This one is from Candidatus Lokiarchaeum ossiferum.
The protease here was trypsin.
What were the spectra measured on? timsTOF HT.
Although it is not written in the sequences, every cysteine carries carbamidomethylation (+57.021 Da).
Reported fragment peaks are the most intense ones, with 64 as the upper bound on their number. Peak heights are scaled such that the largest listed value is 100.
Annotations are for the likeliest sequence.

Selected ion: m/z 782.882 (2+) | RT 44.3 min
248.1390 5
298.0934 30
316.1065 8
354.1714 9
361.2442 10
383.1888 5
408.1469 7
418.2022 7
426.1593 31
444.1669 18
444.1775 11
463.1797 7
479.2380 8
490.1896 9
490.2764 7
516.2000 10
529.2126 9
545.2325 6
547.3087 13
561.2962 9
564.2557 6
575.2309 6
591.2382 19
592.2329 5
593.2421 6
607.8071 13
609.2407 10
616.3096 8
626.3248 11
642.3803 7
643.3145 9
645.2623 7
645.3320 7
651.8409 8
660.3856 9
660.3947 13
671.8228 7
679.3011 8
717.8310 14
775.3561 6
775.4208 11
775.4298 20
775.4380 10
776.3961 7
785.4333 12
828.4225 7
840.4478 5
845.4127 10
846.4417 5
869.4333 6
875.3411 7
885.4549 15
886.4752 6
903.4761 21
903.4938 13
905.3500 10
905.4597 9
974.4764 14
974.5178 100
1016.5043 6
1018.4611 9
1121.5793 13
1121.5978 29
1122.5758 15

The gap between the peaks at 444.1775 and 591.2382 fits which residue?
Spacing 147.0607 -> phenylalanine (F), residue mass 147.0684.

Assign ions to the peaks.
y3 (361.2442) | b4-H2O (426.1593) | b4 (444.1775) | y5 (547.3087) | y10 2+ (561.2962) | b5 (591.2382) | y11-H2O 2+ (616.3096) | y6-H2O (642.3803) | b6-NH3 (645.2623) | y12-H2O 2+ (651.8409) | y6 (660.3947) | y7 (775.4208) | y8-H2O (885.4549) | y8 (903.4761) | b8 (905.3500) | y9 (974.5178) | b9 (1018.4611) | y10 (1121.5793) | y10 isotope (1122.5758)

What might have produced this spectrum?
EDAQFAQDLGETLK [high, 99%]

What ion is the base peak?
m/z 974.5178 is y9: the last 9 residues (AQDLGETLK), charge 1+.

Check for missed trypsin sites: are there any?
No missed cleavages.